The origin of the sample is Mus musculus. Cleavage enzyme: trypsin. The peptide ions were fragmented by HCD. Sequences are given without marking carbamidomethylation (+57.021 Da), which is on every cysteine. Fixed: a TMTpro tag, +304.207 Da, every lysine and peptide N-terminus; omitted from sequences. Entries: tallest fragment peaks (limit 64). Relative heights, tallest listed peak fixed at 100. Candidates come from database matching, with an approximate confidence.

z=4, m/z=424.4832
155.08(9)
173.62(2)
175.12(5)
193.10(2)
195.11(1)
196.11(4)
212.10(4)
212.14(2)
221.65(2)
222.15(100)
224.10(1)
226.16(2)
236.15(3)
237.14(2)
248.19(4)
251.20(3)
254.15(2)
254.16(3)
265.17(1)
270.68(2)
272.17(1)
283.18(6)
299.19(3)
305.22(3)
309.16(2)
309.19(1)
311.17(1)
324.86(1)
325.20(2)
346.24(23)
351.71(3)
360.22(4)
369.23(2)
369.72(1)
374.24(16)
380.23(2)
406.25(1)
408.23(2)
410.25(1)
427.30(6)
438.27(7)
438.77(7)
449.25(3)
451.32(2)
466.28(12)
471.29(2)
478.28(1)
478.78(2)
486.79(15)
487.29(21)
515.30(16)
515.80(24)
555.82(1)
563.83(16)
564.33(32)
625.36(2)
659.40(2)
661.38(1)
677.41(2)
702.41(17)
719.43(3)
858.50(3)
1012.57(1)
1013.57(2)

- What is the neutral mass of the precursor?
  Take the m/z, subtract 1.00728, multiply what remains by 4, and you get 1693.904 Da.

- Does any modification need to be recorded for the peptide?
  Yes, this peptide carries phosphorylation on S1.

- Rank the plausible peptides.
  S(+79.97)PPGPGVPRPPPR
Reliability: 0.99
Also possible: none close

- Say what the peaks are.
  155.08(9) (none)
173.62(2) (none)
175.12(5) (y1)
193.10(2) (none)
195.11(1) (none)
196.11(4) (none)
212.10(4) (int. GPG)
212.14(2) (none)
221.65(2) (none)
222.15(100) (none)
224.10(1) (none)
226.16(2) (none)
236.15(3) (none)
237.14(2) (none)
248.19(4) (none)
251.20(3) (none)
254.15(2) (int. PGV)
254.16(3) (y2-H2O)
265.17(1) (none)
270.68(2) (none)
272.17(1) (y2)
283.18(6) (none)
299.19(3) (none)
305.22(3) (intact tag)
309.16(2) (int. PGPG)
309.19(1) (none)
311.17(1) (int. GPGV)
324.86(1) (y9+++)
325.20(2) (none)
346.24(23) (none)
351.71(3) (y6-NH3++)
360.22(4) (y6++)
369.23(2) (y3)
369.72(1) (none)
374.24(16) (none)
380.23(2) (none)
406.25(1) (none)
408.23(2) (int. PGPGV)
410.25(1) (int. GVPR)
427.30(6) (none)
438.27(7) (y8++)
438.77(7) (y8++ isotope)
449.25(3) (y4-NH3)
451.32(2) (none)
466.28(12) (y4)
471.29(2) (b2-H3PO4)
478.28(1) (y9-NH3++)
478.78(2) (none)
486.79(15) (y9++)
487.29(21) (none)
515.30(16) (y10++)
515.80(24) (none)
555.82(1) (none)
563.83(16) (y11++)
564.33(32) (none)
625.36(2) (b4-H3PO4)
659.40(2) (none)
661.38(1) (none)
677.41(2) (none)
702.41(17) (y6-NH3)
719.43(3) (y6)
858.50(3) (y8-NH3)
1012.57(1) (y10-NH3)
1013.57(2) (y10-NH3 isotope)